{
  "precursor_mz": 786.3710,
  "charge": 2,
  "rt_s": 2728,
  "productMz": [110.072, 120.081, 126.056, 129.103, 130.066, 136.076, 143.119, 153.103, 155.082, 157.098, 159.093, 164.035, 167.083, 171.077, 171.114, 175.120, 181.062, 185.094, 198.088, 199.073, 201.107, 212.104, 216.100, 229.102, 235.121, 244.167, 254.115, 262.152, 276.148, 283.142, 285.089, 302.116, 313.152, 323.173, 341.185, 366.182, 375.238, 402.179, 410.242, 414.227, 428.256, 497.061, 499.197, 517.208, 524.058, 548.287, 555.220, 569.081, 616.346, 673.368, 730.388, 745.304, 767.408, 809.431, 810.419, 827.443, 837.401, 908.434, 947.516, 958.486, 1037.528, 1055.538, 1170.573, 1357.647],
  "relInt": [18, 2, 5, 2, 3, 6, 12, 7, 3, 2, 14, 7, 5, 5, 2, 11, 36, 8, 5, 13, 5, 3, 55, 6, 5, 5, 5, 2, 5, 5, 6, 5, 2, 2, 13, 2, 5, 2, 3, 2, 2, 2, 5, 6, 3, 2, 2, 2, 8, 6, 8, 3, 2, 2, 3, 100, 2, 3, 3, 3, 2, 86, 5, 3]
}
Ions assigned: 175.120 [y1 +R]; 262.152 [y2 +S]; 375.238 [y3 +L]; 616.346 [y6 +PGS]; 673.368 [y7 +G]; 730.388 [y8 +G]; 827.443 [y9 +P]; 414.227 [y9^2+]; 958.486 [y10 +M]; 1055.538 [y11 +P]; 1170.573 [y12 +D]; 216.100 [b2 +SQ]; 402.179 [b3 +W]; 517.208 [b4 +D]; 745.304 [b6 +PM]; 809.431 [y9-H2O]; 810.419 [y9-NH3]; 1037.528 [y11-H2O]; 198.088 [b2-H2O]; 199.073 [b2-NH3]; 499.197 [b4-H2O]; 155.082 [internal-PG]; 201.107 [internal-PM-CO]; 212.104 [internal-PGG]; 229.102 [internal-PM]; 302.116 [internal-WD]; 366.182 [internal-PGGPG]; 159.093 [W immonium]
What it could be:
#1 SQWDPMPGGPGSLSR (99%)
Mods: none
Formula: C67H102N20O22S
Calculated monoisotopic mass: 1570.7198 Da
Bond coverage: 11 of 14
Organism: Homo sapiens
Measured neutral mass: 1570.727 Da
Residues whose order the peaks leave open: S1-Q2, P10-S12

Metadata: Derived from Homo sapiens. The spectra were recorded with HCD fragmentation.